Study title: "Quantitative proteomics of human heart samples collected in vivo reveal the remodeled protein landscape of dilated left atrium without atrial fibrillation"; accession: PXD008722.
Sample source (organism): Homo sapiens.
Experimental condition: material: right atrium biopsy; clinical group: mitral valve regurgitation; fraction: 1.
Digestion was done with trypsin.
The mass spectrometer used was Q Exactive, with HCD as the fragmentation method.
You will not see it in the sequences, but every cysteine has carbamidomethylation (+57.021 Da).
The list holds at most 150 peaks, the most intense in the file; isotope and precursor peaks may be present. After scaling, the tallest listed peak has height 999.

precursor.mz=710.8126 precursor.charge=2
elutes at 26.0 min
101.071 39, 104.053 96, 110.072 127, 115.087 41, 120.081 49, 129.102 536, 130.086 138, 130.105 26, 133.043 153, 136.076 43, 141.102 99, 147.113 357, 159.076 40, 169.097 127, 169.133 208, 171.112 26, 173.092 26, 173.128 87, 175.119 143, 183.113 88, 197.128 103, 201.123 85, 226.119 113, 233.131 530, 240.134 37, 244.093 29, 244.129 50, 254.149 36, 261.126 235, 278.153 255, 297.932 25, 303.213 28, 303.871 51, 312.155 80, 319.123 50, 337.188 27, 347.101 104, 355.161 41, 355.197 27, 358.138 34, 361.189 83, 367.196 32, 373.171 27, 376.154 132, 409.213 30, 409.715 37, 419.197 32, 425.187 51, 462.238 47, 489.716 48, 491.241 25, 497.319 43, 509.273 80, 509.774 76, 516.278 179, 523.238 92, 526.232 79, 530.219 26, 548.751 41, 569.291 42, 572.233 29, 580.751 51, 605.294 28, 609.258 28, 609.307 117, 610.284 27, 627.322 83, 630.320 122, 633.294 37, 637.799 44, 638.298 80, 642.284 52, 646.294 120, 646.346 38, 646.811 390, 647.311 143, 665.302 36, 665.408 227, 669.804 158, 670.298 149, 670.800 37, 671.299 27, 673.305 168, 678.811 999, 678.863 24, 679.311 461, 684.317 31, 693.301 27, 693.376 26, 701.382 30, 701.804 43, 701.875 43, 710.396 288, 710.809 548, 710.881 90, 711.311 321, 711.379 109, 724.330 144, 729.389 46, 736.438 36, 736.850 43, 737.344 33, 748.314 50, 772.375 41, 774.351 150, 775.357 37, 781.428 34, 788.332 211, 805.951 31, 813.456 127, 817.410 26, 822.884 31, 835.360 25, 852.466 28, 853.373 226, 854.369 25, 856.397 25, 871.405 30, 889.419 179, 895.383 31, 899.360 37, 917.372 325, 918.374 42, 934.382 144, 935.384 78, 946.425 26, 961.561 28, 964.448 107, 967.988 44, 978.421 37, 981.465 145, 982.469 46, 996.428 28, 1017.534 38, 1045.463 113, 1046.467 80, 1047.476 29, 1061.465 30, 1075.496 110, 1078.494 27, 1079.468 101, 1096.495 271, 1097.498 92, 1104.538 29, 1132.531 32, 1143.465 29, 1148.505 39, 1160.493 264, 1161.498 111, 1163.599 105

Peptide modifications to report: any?
Yes. Present: oxidation on M1 and oxidation on M9.

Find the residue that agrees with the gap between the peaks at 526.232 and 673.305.
That is a gap of 147.073, so it matches phenylalanine (F) (residue mass 147.068).

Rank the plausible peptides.
1) M(ox)LDKEDFTM(ox)MK (prob. 0.95)

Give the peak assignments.
- y1, 147.113
- y2, 278.153
- y3, 425.187
- y4, 526.232
- y5, 673.305
- y6, 788.332
- y7, 917.372
- y8, 1045.463
- y8 2+, 523.238
- y9, 1160.493
- y9 2+, 580.751
- b2, 261.126
- b3, 376.154
- b5, 633.294
- b6, 748.314
- b7, 895.383
- b8, 996.428
- b9, 1143.465
- b9 2+, 572.233
- y1-H2O, 129.102
- y1-NH3, 130.086
- y3-CH4SO, 361.189
- y4-CH4SO, 462.238
- y5-CH4SO, 609.307
- y6-CH4SO, 724.330
- y7-CH4SO, 853.373
- y7-H2O, 899.360
- y8-CH4SO, 981.465
- y8-CH4SO 2+, 491.241
- y9-CH4SO, 1096.495
- y9-CH4SO 2+, 548.751
- b2-CH4SO, 197.128
- b3-CH4SO, 312.155
- b3-H2O, 358.138
- b5-CH4SO, 569.291
- b6-CH4SO, 684.317
- b8-H2O, 978.421
- b8-H2O 2+, 489.716
- b9-CH4SO, 1079.468
- a2, 233.131
- a5, 605.294
- prec-CH4SO 2+, 678.811
- prec-H2O 2+, 701.804
- prec 2+, 710.809
- internal DKE-H2O, 355.161
- internal DKE, 373.171
- M immonium, 104.053
- F immonium, 120.081
- y1-H2O isotope, 130.105
- prec-CH4SO 2+ isotope, 679.311
- prec 2+ isotope, 711.311
- y7-CH4SO isotope, 854.369
- y7 isotope, 918.374
- y8-CH4SO isotope, 982.469
- y8 isotope, 1046.467
- y8 2nd isotope, 1047.476
- y9-CH4SO isotope, 1097.498
- y9 isotope, 1161.498

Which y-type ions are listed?
y1, y2, y3, y4, y5, y6, y7, y8 and y9.

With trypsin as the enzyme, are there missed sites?
Missed sites: 1, after K4.

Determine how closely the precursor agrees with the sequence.
+1.6 ppm, based on a calculated m/z of 710.8115.